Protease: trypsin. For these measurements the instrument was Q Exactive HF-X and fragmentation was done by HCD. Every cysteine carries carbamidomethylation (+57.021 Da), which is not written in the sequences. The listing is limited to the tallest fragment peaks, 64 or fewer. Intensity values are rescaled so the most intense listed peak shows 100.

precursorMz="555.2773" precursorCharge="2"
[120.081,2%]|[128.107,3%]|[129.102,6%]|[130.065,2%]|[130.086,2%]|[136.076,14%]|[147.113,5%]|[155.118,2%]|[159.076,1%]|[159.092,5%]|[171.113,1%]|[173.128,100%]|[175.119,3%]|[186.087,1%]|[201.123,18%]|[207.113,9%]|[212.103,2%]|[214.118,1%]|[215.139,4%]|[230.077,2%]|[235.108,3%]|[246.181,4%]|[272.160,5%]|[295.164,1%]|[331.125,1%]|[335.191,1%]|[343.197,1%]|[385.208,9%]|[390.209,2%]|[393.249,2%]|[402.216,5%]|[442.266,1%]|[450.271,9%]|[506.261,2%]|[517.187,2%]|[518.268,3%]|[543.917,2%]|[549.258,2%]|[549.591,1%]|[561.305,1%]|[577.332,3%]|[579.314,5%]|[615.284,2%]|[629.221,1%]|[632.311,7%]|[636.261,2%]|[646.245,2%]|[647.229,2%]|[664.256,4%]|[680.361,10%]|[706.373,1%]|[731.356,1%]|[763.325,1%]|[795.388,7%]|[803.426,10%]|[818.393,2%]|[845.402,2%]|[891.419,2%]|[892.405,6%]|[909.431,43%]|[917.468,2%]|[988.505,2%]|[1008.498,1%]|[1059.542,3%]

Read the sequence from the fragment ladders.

With a charge of 2+, the precursor at m/z 555.2773 amounts to 1108.540 Da as a neutral molecule.

Beginning at water plus a proton (19.018), read the y ions from the C-terminus:
y1 147.113: +128.095 = K
y2 246.181: +99.068 = V
y3 393.249: +147.068 = F
y4 450.271: +57.022 = G
y5 579.314: +129.043 = E
y6 680.361: +101.047 = T
y7 795.388: +115.027 = D
y8 909.431: +114.043 = N
y9 1008.498: +99.067 = V
Step from the final y ion to the whole peptide (MH+): 101.05 = T

The peptide assignment is TVNDTEGFVK, for which the calculated mass is 1108.540 Da.

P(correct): 0.99
What each peak is:
mz,ion
147.113,y1
246.181,y2
393.249,y3
450.271,y4
579.314,y5
680.361,y6
795.388,y7
909.431,y8
1008.498,y9
201.123,b2
129.102,y1-18
130.086,y1-17
561.305,y5-18
891.419,y8-18
892.405,y8-17
173.128,a2
214.118,internal-VN
230.077,internal-ND
331.125,internal-NDT
120.081,immonium F